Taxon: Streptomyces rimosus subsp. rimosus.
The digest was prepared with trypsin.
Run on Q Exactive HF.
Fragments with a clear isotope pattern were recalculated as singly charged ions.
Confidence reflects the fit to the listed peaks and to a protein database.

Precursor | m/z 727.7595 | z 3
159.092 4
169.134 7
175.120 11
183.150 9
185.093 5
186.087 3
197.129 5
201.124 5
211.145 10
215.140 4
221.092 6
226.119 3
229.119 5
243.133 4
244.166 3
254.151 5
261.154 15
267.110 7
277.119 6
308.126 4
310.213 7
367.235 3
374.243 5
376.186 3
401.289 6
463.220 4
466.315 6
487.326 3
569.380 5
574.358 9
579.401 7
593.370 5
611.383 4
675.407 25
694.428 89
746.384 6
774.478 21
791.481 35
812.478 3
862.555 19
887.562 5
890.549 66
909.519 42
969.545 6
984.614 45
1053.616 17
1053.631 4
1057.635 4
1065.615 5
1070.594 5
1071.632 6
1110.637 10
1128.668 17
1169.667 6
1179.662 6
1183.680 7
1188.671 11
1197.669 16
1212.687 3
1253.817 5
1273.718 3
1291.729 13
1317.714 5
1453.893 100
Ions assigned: {"261.154": "y2 +NK", "374.243": "y3 +I", "487.326": "y4 +L", "244.166": "y4^2", "574.358": "y5 +S", "675.407": "y6 +T", "774.478": "y7 +V", "887.562": "y8 +L", "984.614": "y9 +P", "1128.668": "y11 +GS", "1291.729": "y12 +Y", "466.315": "b4", "579.401": "b5 +I", "694.428": "b6 +D", "791.481": "b7 +P", "890.549": "b8 +V", "1053.616": "b9 +Y", "1110.637": "b10 +G", "1197.669": "b11 +S", "1053.631": "y10-H2O", "1273.718": "y12-H2O", "1179.662": "b11-H2O", "862.555": "a8", "1169.667": "a11", "169.134": "int(PV-CO)", "183.150": "int(PL-CO)", "185.093": "int(SP)", "197.129": "int(PV)", "201.124": "int(VT)", "211.145": "int(PL)", "221.092": "int(YG)", "229.119": "int(ID)", "308.126": "int(YGS)", "310.213": "int(PVI)", "611.383": "int(PLVTSL)"}
Suggested sequence: RPVIIDPVYGSPLVTSLINK
Probability: 0.99
Theoretical neutral mass: 2180.2569 Da
Precursor error: -0.1 ppm
Cleavages seen: 15 of 19
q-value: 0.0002
Protein match: Small ribosomal subunit protein uS7 (rpsG, A0ABY3Z3I8)
Position in protein: 10-29
Stretches of unproven order: R1-I4, N19-K20